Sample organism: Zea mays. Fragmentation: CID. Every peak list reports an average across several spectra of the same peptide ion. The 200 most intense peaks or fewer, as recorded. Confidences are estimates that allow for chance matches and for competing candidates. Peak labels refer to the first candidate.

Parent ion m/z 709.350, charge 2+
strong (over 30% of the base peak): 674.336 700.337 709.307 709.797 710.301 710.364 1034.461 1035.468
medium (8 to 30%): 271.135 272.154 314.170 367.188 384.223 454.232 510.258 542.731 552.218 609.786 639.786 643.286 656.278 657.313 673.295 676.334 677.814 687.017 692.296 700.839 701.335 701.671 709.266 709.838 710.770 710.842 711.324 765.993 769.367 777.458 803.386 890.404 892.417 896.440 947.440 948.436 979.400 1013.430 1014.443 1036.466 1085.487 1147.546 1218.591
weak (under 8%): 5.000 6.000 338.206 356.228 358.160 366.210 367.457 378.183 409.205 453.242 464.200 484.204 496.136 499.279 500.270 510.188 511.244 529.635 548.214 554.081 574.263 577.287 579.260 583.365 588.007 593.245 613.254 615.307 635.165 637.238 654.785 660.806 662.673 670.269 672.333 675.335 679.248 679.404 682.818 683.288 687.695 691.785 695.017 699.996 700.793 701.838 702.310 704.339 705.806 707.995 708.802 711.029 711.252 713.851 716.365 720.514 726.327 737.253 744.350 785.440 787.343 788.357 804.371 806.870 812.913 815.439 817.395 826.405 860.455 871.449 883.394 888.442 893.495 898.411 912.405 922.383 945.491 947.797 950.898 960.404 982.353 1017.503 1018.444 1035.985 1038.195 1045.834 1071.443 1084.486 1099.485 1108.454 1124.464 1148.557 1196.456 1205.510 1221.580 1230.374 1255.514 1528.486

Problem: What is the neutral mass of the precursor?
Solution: Applying (m/z − 1.00728) × 2 yields 1416.685 Da.

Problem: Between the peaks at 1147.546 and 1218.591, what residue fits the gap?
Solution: gap=71.045; residue=alanine (A); residue mass=71.037

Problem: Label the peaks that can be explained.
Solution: 577.287 = y5; 674.336 = y6; 803.386 = y7; 890.404 = y8; 947.440 = y9; 1034.461 = y10; 1147.546 = y11; 574.263 = y11++; 1218.591 = y12; 609.786 = y12++; 271.135 = b3; 384.223 = b4; 615.307 = b7; 744.350 = b8; 657.313 = y6-NH3; 366.210 = b4-H2O; 367.188 = b4-NH3; 453.242 = b5-H2O; 454.232 = b5-NH3; 510.258 = b6-H2O; 511.244 = b6-NH3; 726.327 = b8-H2O; 356.228 = a4; 700.337 = precursor-H2O++; 272.154 = internal AIS; 675.335 = y6 M+1; 700.839 = precursor-H2O++ M+1; 701.335 = precursor-H2O++ M+2; 701.838 = precursor-H2O++ M+3; 1035.468 = y10 M+1; 1036.466 = y10 M+2; 1148.557 = y11 M+1

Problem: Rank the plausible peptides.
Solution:
1. QAAISGSEPSDSIR [99%]

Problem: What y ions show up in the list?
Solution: y5, y6, y7, y8, y9, y10, y11 and y12.

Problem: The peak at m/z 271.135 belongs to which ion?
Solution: Ion: b3. m/z: 271.135. Corresponds to the first 3 residues (QAA), charge 1+.

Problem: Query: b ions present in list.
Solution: b3, b4, b7 and b8.